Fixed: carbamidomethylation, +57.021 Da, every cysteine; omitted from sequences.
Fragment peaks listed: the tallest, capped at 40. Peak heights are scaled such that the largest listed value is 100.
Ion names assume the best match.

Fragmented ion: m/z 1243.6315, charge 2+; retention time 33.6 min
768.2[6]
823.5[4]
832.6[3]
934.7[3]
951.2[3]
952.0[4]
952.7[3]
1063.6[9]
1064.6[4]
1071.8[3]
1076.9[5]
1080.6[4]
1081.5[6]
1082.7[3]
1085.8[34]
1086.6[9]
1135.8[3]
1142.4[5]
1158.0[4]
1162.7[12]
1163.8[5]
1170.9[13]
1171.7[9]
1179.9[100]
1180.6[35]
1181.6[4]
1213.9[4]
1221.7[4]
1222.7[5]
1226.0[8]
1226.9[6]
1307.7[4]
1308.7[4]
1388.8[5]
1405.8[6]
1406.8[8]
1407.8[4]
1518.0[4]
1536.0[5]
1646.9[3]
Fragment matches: 952.7 = y8, 1081.5 = y9, 1307.7 = y11, 1406.8 = y12, 1536.0 = y13, 1080.6 = b8, 1179.9 = b9, 1405.8 = b11, 1085.8 = b17²⁺, 1170.9 = b19²⁺, 1162.7 = b9-NH3, 1063.6 = b8-NH3 or y9-H2O, 1082.7 = y9 M+1, 1163.8 = b9-NH3 M+1, 1308.7 = y11 M+1, 1407.8 = y12 M+1
Proposed sequence: LYRSFRQEVPEEEYTIELGK
Posterior probability: 99%
Elemental formula: C112H172N28O36; Calculated mass: 2485.2489 Da; Precursor error: -0.2 ppm; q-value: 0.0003; Precursor neutral mass: 2485.248 Da; Residues whose order the peaks leave open: L1-Q7, P10-E11, E13-E17, L18-G19

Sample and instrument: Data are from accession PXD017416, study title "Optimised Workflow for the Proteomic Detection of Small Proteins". Sampled organism(s): Bacillus subtilis subsp. subtilis str. 168. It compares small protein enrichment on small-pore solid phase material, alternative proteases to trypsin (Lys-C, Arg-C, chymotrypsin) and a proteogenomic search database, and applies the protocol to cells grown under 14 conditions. Sample details: strain: 168 trp+; material: cells (intracellular proteins); extract: Lys-C digest; method: LTQ Orbitrap Elite, CID. Enzyme: trypsin. For these spectra the fragmentation method was CID. Fragment m/z values are accurate only to about 0.5.